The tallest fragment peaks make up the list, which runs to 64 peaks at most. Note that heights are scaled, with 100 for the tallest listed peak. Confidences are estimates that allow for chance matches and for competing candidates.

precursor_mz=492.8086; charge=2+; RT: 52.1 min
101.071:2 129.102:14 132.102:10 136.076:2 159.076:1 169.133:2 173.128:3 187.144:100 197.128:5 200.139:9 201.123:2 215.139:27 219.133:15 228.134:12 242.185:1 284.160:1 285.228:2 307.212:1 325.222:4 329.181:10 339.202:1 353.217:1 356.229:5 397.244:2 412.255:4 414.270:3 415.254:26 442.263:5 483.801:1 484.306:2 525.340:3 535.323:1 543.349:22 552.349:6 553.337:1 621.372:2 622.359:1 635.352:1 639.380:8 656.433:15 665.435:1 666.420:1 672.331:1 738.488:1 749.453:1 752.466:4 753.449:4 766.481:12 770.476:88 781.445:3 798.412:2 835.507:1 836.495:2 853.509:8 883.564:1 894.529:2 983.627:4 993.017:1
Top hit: TLNIKPVSL
Confidence in the match: firm
Formula: C45H81N11O13
Share of listed intensity explained: 87%
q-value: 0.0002
Organism: Homo sapiens
Neutral mass: 983.603 Da
Order not fixed by the main ion series: P6-V7
Ion assignments:
101.071 2 unassigned
129.102 14 unassigned
132.102 10 y1
136.076 2 unassigned
159.076 1 unassigned
169.133 2 unassigned
173.128 3 unassigned
187.144 100 a2
197.128 5 b2-H2O
200.139 9 internal LN-CO
201.123 2 y2-H2O
215.139 27 b2
219.133 15 y2
228.134 12 internal LN
242.185 1 internal IK
284.160 1 internal PVS
285.228 2 unassigned
307.212 1 unassigned
325.222 4 internal KPV
329.181 10 b3
339.202 1 unassigned
353.217 1 unassigned
356.229 5 internal NIK
397.244 2 y4-H2O
412.255 4 internal KPVS
414.270 3 a4
415.254 26 y4
442.263 5 b4
483.801 1 precursor-H2O^2+
484.306 2 unassigned
525.340 3 y5-H2O
535.323 1 unassigned
543.349 22 y5
552.349 6 b5-H2O
553.337 1 b5-NH3
621.372 2 unassigned
622.359 1 unassigned
635.352 1 unassigned
639.380 8 unassigned
656.433 15 y6
665.435 1 unassigned
666.420 1 unassigned
672.331 1 unassigned
738.488 1 a7
749.453 1 b7-NH3
752.466 4 y7-H2O
753.449 4 y7-NH3
766.481 12 b7
770.476 88 y7
781.445 3 unassigned
798.412 2 unassigned
835.507 1 b8-H2O
836.495 2 unassigned
853.509 8 b8
883.564 1 y8
894.529 2 unassigned
983.627 4 unassigned
993.017 1 unassigned

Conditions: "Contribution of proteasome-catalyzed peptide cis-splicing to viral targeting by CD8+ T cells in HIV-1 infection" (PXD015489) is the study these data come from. The sample comes from Homo sapiens. Recorded for this sample: strain: C8166; material: T cell line cells; treatment: HIV-1 IIIB infection; extract: HLA class I-bound peptides (W6/32 immunoprecipitation). The samples were not digested with a protease. Note that the instrument was Orbitrap Fusion Lumos.